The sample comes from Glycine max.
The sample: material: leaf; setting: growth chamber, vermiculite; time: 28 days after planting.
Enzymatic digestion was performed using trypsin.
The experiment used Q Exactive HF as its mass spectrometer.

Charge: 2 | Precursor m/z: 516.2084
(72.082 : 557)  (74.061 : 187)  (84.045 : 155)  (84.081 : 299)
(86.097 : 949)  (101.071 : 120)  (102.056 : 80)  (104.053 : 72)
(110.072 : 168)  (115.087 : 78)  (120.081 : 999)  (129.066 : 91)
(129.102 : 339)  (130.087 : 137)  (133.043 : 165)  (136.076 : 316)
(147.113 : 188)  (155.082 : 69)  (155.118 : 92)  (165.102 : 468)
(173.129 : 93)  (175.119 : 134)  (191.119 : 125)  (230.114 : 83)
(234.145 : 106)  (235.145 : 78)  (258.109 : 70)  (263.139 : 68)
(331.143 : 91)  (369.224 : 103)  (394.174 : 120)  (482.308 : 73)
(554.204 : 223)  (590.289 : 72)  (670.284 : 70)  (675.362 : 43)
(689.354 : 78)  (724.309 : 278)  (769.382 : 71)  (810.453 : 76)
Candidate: FC[Carbamidomethyl]GIC[Carbamidomethyl]C[Carbamidomethyl]SK
Conf.: high
Precursor mass error: -1.2 ppm; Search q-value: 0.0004; Precursor neutral mass: 1030.402 Da
Peak annotations: 84.08 (immonium K-NH3), 86.10 (immonium L/I), 120.08 (immonium F), 129.10 (y_1-H2O), 130.09 (y_1-NH3), 133.04 (immonium C(cam)), 147.11 (y_1), 234.15 (y_2), 331.14 (C[Carbamidomethyl]GI internal), 394.17 (y_3), 554.20 (y_4), 724.31 (y_6)